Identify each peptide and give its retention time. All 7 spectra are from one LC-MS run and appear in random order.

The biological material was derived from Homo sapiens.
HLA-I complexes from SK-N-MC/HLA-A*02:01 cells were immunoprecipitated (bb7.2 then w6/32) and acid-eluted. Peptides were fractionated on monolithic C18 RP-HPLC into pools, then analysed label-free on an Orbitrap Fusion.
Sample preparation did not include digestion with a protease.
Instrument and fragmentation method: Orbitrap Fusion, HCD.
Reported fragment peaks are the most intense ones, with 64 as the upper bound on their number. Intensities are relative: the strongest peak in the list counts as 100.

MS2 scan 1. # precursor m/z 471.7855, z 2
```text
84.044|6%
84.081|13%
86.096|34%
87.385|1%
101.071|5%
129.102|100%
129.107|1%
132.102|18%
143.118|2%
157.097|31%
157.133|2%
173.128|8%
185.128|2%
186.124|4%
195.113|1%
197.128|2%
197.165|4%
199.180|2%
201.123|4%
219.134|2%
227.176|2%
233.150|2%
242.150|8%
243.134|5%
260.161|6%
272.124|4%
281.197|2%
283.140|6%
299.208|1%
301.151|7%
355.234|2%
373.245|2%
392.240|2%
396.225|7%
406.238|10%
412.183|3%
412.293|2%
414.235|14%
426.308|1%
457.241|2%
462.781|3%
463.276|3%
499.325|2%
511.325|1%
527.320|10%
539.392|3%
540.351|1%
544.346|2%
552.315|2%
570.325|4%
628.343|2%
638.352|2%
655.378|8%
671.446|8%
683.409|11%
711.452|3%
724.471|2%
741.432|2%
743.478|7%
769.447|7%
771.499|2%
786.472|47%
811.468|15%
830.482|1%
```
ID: GVDGKLLQL - confident
Marked peaks:
```text
84.044|6% "Imm-Q-NH3"
84.081|13% "Imm-K-NH3"
86.096|34% "Imm-L/I"
87.385|1% "?"
101.071|5% "Imm-Q"
129.102|100% "a(2)"
129.107|1% "?"
132.102|18% "y(1)"
143.118|2% "?"
157.097|31% "b(2)"
157.133|2% "?"
173.128|8% "?"
185.128|2% "?"
186.124|4% "internal GK"
195.113|1% "?"
197.128|2% "?"
197.165|4% "?"
199.180|2% "internal LL-CO"
201.123|4% "?"
219.134|2% "?"
227.176|2% "internal LL"
233.150|2% "?"
242.150|8% "y(2)-H2O"
243.134|5% "y(2)-NH3"
260.161|6% "y(2)"
272.124|4% "b(3)"
281.197|2% "?"
283.140|6% "?"
299.208|1% "internal GKL"
301.151|7% "internal DGK"
355.234|2% "y(3)-H2O"
373.245|2% "y(3)"
392.240|2% "?"
396.225|7% "?"
406.238|10% "b(8)^2"
412.183|3% "?"
412.293|2% "internal GKLL"
414.235|14% "internal DGKL"
426.308|1% "?"
457.241|2% "b(5)"
462.781|3% "parent-H2O^2"
463.276|3% "parent-NH3^2"
499.325|2% "?"
511.325|1% "?"
527.320|10% "?"
539.392|3% "?"
540.351|1% "?"
544.346|2% "?"
552.315|2% "b(6)-H2O"
570.325|4% "b(6)"
628.343|2% "?"
638.352|2% "?"
655.378|8% "?"
671.446|8% "y(6)"
683.409|11% "b(7)"
711.452|3% "?"
724.471|2% "?"
741.432|2% "?"
743.478|7% "?"
769.447|7% "y(7)-NH3"
771.499|2% "?"
786.472|47% "y(7)"
811.468|15% "b(8)"
830.482|1% "?"
```
tR = 67.0 min

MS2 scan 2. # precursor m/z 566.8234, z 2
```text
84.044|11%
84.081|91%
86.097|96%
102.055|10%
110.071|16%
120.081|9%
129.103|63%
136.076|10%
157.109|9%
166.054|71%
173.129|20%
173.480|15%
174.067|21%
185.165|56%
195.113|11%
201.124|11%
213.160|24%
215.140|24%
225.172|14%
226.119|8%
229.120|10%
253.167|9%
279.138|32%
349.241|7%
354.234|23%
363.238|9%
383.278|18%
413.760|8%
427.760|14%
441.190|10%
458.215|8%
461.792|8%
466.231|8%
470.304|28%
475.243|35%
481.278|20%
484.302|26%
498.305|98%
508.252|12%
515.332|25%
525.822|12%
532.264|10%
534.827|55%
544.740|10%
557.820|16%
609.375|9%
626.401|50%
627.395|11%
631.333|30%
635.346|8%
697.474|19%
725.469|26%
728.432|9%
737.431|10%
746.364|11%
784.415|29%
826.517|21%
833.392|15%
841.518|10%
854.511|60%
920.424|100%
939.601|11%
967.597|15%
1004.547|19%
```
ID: RLLDKVELM[Oxidation] - confident
Marked peaks:
```text
84.044|11% "Imm-E-H2O"
84.081|91% "Imm-K-NH3"
86.097|96% "Imm-L/I"
102.055|10% "Imm-E"
110.071|16% "?"
120.081|9% "?"
129.103|63% "?"
136.076|10% "?"
157.109|9% "?"
166.054|71% "y(1)"
173.129|20% "?"
173.480|15% "?"
174.067|21% "?"
185.165|56% "?"
195.113|11% "?"
201.124|11% "?"
213.160|24% "?"
215.140|24% "y(2)-CH4SO"
225.172|14% "?"
226.119|8% "?"
229.120|10% "?"
253.167|9% "b(2)-NH3"
279.138|32% "y(2)"
349.241|7% "?"
354.234|23% "b(6)-H2O^2"
363.238|9% "b(6)^2"
383.278|18% "b(3)"
413.760|8% "?"
427.760|14% "b(7)^2"
441.190|10% "?"
458.215|8% "?"
461.792|8% "?"
466.231|8% "?"
470.304|28% "?"
475.243|35% "?"
481.278|20% "b(4)-NH3"
484.302|26% "b(8)^2"
498.305|98% "b(4)"
508.252|12% "?"
515.332|25% "?"
525.822|12% "?"
532.264|10% "?"
534.827|55% "parent-CH4SO^2"
544.740|10% "?"
557.820|16% "parent-H2O^2"
609.375|9% "b(5)-NH3"
626.401|50% "b(5)"
627.395|11% "?"
631.333|30% "?"
635.346|8% "y(5)"
697.474|19% "a(6)"
725.469|26% "b(6)"
728.432|9% "?"
737.431|10% "?"
746.364|11% "?"
784.415|29% "?"
826.517|21% "a(7)"
833.392|15% "?"
841.518|10% "?"
854.511|60% "b(7)"
920.424|100% "?"
939.601|11% "a(8)"
967.597|15% "b(8)"
1004.547|19% "?"
```
tR = 53.2 min

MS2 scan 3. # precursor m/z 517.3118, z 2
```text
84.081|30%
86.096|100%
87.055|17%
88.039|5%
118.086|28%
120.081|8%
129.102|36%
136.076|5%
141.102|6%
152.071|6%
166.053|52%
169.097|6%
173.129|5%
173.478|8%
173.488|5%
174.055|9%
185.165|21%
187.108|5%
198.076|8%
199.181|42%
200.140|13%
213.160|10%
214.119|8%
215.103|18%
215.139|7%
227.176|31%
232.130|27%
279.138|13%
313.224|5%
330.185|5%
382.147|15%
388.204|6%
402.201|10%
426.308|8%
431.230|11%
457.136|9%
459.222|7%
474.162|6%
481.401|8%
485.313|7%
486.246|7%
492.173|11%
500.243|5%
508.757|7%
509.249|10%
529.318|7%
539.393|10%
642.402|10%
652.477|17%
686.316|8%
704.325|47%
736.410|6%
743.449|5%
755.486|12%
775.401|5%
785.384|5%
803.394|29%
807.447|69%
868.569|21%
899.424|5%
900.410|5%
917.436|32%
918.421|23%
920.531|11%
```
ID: LLAKIICLM[Oxidation] - confident
Marked peaks:
```text
84.081|30% "Imm-K-NH3"
86.096|100% "Imm-L/I"
87.055|17% "?"
88.039|5% "?"
118.086|28% "?"
120.081|8% "?"
129.102|36% "?"
136.076|5% "?"
141.102|6% "?"
152.071|6% "?"
166.053|52% "y(1)"
169.097|6% "?"
173.129|5% "?"
173.478|8% "?"
173.488|5% "?"
174.055|9% "?"
185.165|21% "?"
187.108|5% "?"
198.076|8% "?"
199.181|42% "a(2)"
200.140|13% "internal AK"
213.160|10% "?"
214.119|8% "?"
215.103|18% "?"
215.139|7% "y(2)-CH4SO"
227.176|31% "b(2)"
232.130|27% "?"
279.138|13% "y(2)"
313.224|5% "internal LAK"
330.185|5% "internal IIC"
382.147|15% "y(3)"
388.204|6% "?"
402.201|10% "?"
426.308|8% "b(4)"
431.230|11% "y(4)-CH4SO"
457.136|9% "?"
459.222|7% "?"
474.162|6% "?"
481.401|8% "?"
485.313|7% "parent-CH4SO^2"
486.246|7% "?"
492.173|11% "?"
500.243|5% "?"
508.757|7% "?"
509.249|10% "?"
529.318|7% "?"
539.393|10% "b(5)"
642.402|10% "?"
652.477|17% "b(6)"
686.316|8% "?"
704.325|47% "?"
736.410|6% "y(6)"
743.449|5% "y(7)-CH4SO"
755.486|12% "b(7)"
775.401|5% "?"
785.384|5% "?"
803.394|29% "?"
807.447|69% "y(7)"
868.569|21% "b(8)"
899.424|5% "?"
900.410|5% "?"
917.436|32% "?"
918.421|23% "?"
920.531|11% "y(8)"
```
tR = 78.1 min

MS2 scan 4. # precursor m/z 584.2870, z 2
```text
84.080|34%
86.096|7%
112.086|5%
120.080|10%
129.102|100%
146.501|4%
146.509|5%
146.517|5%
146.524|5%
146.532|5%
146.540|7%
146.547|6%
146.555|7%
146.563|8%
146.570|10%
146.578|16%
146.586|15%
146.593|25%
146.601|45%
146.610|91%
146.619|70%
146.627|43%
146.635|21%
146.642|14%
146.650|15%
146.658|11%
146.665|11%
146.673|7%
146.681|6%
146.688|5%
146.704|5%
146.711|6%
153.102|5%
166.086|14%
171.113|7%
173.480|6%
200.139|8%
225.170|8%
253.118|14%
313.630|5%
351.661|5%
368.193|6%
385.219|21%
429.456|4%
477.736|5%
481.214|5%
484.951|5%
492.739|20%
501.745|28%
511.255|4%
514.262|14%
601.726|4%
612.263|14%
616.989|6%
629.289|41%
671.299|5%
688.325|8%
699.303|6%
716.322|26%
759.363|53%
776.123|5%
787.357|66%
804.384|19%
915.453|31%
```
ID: RLDEDSAKSF - confident
Marked peaks:
```text
84.080|34% "Imm-K-NH3"
86.096|7% "Imm-L/I"
112.086|5% "Imm-R-NH3"
120.080|10% "Imm-F"
129.102|100% "?"
146.501|4% "?"
146.509|5% "?"
146.517|5% "?"
146.524|5% "?"
146.532|5% "?"
146.540|7% "?"
146.547|6% "?"
146.555|7% "?"
146.563|8% "?"
146.570|10% "?"
146.578|16% "?"
146.586|15% "?"
146.593|25% "?"
146.601|45% "?"
146.610|91% "?"
146.619|70% "?"
146.627|43% "?"
146.635|21% "?"
146.642|14% "?"
146.650|15% "?"
146.658|11% "?"
146.665|11% "?"
146.673|7% "?"
146.681|6% "?"
146.688|5% "?"
146.704|5% "?"
146.711|6% "?"
153.102|5% "?"
166.086|14% "y(1)"
171.113|7% "?"
173.480|6% "?"
200.139|8% "?"
225.170|8% "?"
253.118|14% "y(2)"
313.630|5% "?"
351.661|5% "?"
368.193|6% "b(3)-NH3"
385.219|21% "b(3)"
429.456|4% "?"
477.736|5% "?"
481.214|5% "?"
484.951|5% "?"
492.739|20% "b(9)-H2O^2"
501.745|28% "b(9)^2"
511.255|4% "?"
514.262|14% "b(4)"
601.726|4% "?"
612.263|14% "b(5)-NH3"
616.989|6% "?"
629.289|41% "b(5)"
671.299|5% "?"
688.325|8% "a(6)"
699.303|6% "?"
716.322|26% "b(6)"
759.363|53% "a(7)"
776.123|5% "?"
787.357|66% "b(7)"
804.384|19% "?"
915.453|31% "b(8)"
```
tR = 32.2 min

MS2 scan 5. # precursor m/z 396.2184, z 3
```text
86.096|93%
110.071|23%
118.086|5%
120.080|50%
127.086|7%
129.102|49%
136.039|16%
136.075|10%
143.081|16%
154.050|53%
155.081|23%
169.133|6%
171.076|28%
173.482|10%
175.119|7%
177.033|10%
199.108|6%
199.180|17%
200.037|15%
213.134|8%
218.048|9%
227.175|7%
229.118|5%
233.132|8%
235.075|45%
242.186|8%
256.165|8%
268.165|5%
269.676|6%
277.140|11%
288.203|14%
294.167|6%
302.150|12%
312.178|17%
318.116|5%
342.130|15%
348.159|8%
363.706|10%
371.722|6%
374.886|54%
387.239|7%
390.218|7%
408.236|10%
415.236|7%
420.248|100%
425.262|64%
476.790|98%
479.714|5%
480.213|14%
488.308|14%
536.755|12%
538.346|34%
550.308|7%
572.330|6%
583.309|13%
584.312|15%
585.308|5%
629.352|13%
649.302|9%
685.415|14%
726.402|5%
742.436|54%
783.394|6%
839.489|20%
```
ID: SM[Oxidation]LPGFLHRL - confident
Marked peaks:
```text
86.096|93% "Imm-L/I"
110.071|23% "Imm-H"
118.086|5% "?"
120.080|50% "Imm-F"
127.086|7% "internal PG-CO"
129.102|49% "?"
136.039|16% "?"
136.075|10% "?"
143.081|16% "?"
154.050|53% "?"
155.081|23% "internal PG"
169.133|6% "?"
171.076|28% "b(2)-CH4SO"
173.482|10% "?"
175.119|7% "?"
177.033|10% "?"
199.108|6% "?"
199.180|17% "?"
200.037|15% "?"
213.134|8% "y(3)^2"
218.048|9% "?"
227.175|7% "?"
229.118|5% "?"
233.132|8% "?"
235.075|45% "b(2)"
242.186|8% "?"
256.165|8% "?"
268.165|5% "internal LPG"
269.676|6% "y(4)^2"
277.140|11% "?"
288.203|14% "y(2)"
294.167|6% "internal HR"
302.150|12% "internal PGF"
312.178|17% "?"
318.116|5% "?"
342.130|15% "?"
348.159|8% "b(3)"
363.706|10% "?"
371.722|6% "y(6)^2"
374.886|54% "parent-CH4SO^3"
387.239|7% "?"
390.218|7% "parent-H2O^3"
408.236|10% "y(3)-NH3"
415.236|7% "internal LPGF"
420.248|100% "y(7)^2"
425.262|64% "y(3)"
476.790|98% "y(8)^2"
479.714|5% "?"
480.213|14% "?"
488.308|14% "?"
536.755|12% "?"
538.346|34% "y(4)"
550.308|7% "y(9)^2"
572.330|6% "?"
583.309|13% "?"
584.312|15% "?"
585.308|5% "b(6)-CH4SO"
629.352|13% "?"
649.302|9% "b(6)"
685.415|14% "y(5)"
726.402|5% "?"
742.436|54% "y(6)"
783.394|6% "?"
839.489|20% "y(7)"
```
tR = 66.1 min

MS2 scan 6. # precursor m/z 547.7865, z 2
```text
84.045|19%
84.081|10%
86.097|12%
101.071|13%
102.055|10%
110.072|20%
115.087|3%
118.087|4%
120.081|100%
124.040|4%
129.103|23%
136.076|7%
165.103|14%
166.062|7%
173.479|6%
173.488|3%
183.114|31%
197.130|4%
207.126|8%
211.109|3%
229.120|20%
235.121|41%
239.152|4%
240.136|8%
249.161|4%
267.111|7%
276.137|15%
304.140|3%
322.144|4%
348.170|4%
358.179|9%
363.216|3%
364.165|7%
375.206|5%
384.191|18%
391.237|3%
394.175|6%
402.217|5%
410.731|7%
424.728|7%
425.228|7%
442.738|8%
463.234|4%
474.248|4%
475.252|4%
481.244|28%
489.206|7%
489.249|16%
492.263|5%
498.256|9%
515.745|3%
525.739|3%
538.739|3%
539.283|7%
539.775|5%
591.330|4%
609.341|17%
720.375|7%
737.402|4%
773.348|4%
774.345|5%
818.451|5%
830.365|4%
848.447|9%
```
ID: [Gln->pyro-Glu]-QVFQKPHEV - confident
Marked peaks:
```text
84.045|19% "a(1)"
84.081|10% "Imm-K-NH3"
86.097|12% "?"
101.071|13% "Imm-Q"
102.055|10% "Imm-E"
110.072|20% "Imm-H"
115.087|3% "?"
118.087|4% "y(1)"
120.081|100% "Imm-F"
124.040|4% "?"
129.103|23% "?"
136.076|7% "?"
165.103|14% "?"
166.062|7% "?"
173.479|6% "?"
173.488|3% "?"
183.114|31% "a(2)"
197.130|4% "?"
207.126|8% "internal PH-CO"
211.109|3% "b(2)"
229.120|20% "y(2)-H2O"
235.121|41% "internal PH"
239.152|4% "?"
240.136|8% "?"
249.161|4% "?"
267.111|7% "internal HE"
276.137|15% "internal FQ"
304.140|3% "?"
322.144|4% "?"
348.170|4% "?"
358.179|9% "b(3)"
363.216|3% "internal KPH"
364.165|7% "internal PHE"
375.206|5% "internal VFQ"
384.191|18% "y(3)"
391.237|3% "?"
394.175|6% "?"
402.217|5% "?"
410.731|7% "?"
424.728|7% "b(7)^2"
425.228|7% "b(7)^2 iso1"
442.738|8% "y(7)^2"
463.234|4% "y(4)-H2O"
474.248|4% "?"
475.252|4% "?"
481.244|28% "y(4)"
489.206|7% "?"
489.249|16% "b(8)^2"
492.263|5% "internal KPHE"
498.256|9% "?"
515.745|3% "?"
525.739|3% "?"
538.739|3% "?"
539.283|7% "?"
539.775|5% "?"
591.330|4% "y(5)-H2O"
609.341|17% "y(5)"
720.375|7% "y(6)-NH3"
737.402|4% "y(6)"
773.348|4% "?"
774.345|5% "?"
818.451|5% "?"
830.365|4% "?"
848.447|9% "b(7)"
```
tR = 46.4 min

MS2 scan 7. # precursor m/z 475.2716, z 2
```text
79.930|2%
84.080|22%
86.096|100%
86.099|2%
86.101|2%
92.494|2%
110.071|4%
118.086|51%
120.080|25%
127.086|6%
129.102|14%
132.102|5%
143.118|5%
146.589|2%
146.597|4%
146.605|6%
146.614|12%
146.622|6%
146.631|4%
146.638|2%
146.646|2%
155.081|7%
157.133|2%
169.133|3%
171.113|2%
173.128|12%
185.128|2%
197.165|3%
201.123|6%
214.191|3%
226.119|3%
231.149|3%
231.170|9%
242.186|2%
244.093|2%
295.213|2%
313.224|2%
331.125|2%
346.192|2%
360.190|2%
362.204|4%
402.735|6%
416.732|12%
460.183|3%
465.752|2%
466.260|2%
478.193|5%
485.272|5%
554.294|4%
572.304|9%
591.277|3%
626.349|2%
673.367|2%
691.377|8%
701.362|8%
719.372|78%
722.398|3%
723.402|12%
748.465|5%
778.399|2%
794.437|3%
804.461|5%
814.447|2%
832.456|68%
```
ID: KLAGDSFIV - confident
Marked peaks:
```text
79.930|2% "?"
84.080|22% "Imm-K-NH3"
86.096|100% "Imm-L/I"
86.099|2% "?"
86.101|2% "?"
92.494|2% "?"
110.071|4% "?"
118.086|51% "y(1)"
120.080|25% "Imm-F"
127.086|6% "?"
129.102|14% "?"
132.102|5% "?"
143.118|5% "?"
146.589|2% "?"
146.597|4% "?"
146.605|6% "?"
146.614|12% "?"
146.622|6% "?"
146.631|4% "?"
146.638|2% "?"
146.646|2% "?"
155.081|7% "?"
157.133|2% "internal LA-CO"
169.133|3% "?"
171.113|2% "?"
173.128|12% "?"
185.128|2% "internal LA"
197.165|3% "?"
201.123|6% "?"
214.191|3% "a(2)"
226.119|3% "?"
231.149|3% "?"
231.170|9% "y(2)"
242.186|2% "b(2)"
244.093|2% "internal AGD"
295.213|2% "b(3)-H2O"
313.224|2% "b(3)"
331.125|2% "internal AGDS"
346.192|2% "?"
360.190|2% "b(7)^2"
362.204|4% "?"
402.735|6% "?"
416.732|12% "b(8)^2"
460.183|3% "?"
465.752|2% "?"
466.260|2% "?"
478.193|5% "?"
485.272|5% "b(5)"
554.294|4% "b(6)-H2O"
572.304|9% "b(6)"
591.277|3% "?"
626.349|2% "?"
673.367|2% "?"
691.377|8% "a(7)"
701.362|8% "b(7)-H2O"
719.372|78% "b(7)"
722.398|3% "?"
723.402|12% "?"
748.465|5% "?"
778.399|2% "?"
794.437|3% "?"
804.461|5% "a(8)"
814.447|2% "b(8)-H2O"
832.456|68% "b(8)"
```
tR = 64.4 min